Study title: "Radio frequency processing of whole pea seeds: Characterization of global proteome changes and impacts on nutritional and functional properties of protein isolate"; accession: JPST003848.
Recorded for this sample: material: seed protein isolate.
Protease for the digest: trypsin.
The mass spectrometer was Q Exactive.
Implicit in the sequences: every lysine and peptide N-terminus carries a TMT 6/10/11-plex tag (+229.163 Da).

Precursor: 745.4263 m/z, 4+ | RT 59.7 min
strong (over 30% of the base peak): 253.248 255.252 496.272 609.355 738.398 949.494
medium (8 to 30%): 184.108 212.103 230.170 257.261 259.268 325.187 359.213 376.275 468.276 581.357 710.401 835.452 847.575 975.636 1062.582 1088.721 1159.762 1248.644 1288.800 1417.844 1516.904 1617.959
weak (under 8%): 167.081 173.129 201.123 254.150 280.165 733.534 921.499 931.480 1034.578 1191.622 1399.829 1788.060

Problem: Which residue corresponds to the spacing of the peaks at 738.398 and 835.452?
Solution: The gap amounts to 97.054; the matching residue is proline (P) at residue mass 97.053.

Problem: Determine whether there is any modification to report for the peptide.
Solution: No, there is none to report.

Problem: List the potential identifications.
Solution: EHLEPNLEGLTVEEAIQNKK [0.99]

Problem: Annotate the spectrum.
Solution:
m/z 376.275: y1
m/z 733.534: y2
m/z 847.575: y3
m/z 975.636: y4
m/z 1088.721: y5
m/z 1159.762: y6
m/z 1288.800: y7
m/z 1417.844: y8
m/z 1516.904: y9
m/z 1617.959: y10
m/z 1788.060: y12
m/z 359.213: b1
m/z 496.272: b2
m/z 609.355: b3
m/z 738.398: b4
m/z 835.452: b5
m/z 949.494: b6
m/z 1062.582: b7
m/z 1191.622: b8
m/z 1248.644: b9
m/z 1399.829: y8-18
m/z 931.480: b6-18
m/z 468.276: a2
m/z 581.357: a3
m/z 710.401: a4
m/z 921.499: a6
m/z 1034.578: a7
m/z 173.129: int(TV-28)
m/z 184.108: int(PN-28)
m/z 201.123: int(TV)
m/z 212.103: int(PN)
m/z 325.187: int(PNL)
m/z 230.170: intact tag

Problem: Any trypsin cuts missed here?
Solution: It contains 1, located after K19.

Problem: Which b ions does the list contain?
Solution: b1, b2, b3, b4, b5, b6, b7, b8 and b9.

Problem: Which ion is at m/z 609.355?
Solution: m/z: 609.355 | Ion: b3 | Description: the first 3 residues (EHL), charge 1+